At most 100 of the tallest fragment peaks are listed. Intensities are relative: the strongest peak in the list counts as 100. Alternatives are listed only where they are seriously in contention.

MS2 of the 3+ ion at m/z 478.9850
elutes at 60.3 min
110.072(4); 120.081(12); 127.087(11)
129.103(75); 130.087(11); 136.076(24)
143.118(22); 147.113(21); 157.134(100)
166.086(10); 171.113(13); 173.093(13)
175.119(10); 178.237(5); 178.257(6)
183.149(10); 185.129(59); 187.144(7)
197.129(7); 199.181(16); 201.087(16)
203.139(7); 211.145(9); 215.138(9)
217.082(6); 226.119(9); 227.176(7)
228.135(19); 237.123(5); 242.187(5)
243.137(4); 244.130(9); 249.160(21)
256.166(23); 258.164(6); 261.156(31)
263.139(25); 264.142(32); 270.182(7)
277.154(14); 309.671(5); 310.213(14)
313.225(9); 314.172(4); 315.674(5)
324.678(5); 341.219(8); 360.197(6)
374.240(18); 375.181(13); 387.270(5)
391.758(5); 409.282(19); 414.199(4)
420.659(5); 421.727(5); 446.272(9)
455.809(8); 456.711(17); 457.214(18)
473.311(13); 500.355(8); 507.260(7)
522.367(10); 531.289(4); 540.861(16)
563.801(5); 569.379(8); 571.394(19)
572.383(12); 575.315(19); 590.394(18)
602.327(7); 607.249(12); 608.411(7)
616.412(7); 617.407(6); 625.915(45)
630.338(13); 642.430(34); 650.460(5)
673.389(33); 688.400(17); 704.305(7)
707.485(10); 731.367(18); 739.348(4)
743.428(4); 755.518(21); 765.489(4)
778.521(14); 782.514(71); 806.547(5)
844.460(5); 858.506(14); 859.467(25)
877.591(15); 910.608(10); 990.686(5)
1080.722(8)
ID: ALAVGLKPIVVINK - almost certain, 99%
Share of listed intensity explained: 44% | Precursor neutral mass: 1433.933 Da
Ion assignments:
  157.134 a2
  129.103 y1-H2O
  782.514 y7
  185.129 b2
  625.915 y12(2+)
  261.156 y2
  256.166 b3
  147.113 y1
  409.282 internal PIVV
  228.135 internal AVG
  590.394 y11(2+)
  374.240 y3
  540.861 y10(2+)
  310.213 internal PIV
  473.311 y4
  572.383 y5
  130.087 y1-NH3
  910.608 y8
  522.367 internal PIVVI
  244.130 y2-NH3
  455.809 y8(2+)
  1080.722 y10
  341.219 internal LAVG
  270.182 internal VGL
  617.407 y12-NH3(2+)
  391.758 y7(2+)
  765.489 y7-NH3
Another precursor seems to contribute: AEIAAILVR, charge 2, m/z 478.30; its peaks: y1 175.119, b2 201.087, b3 314.172, y3 387.270, y4 500.355, y5 571.394, y6 642.430, y7 755.518

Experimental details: Origin (species): Moorella thermoacetica ATCC 39073. Experimental condition: strain: ATCC 39073. Protease used: trypsin. The spectra come from Orbitrap Fusion Lumos, and fragmentation was by HCD.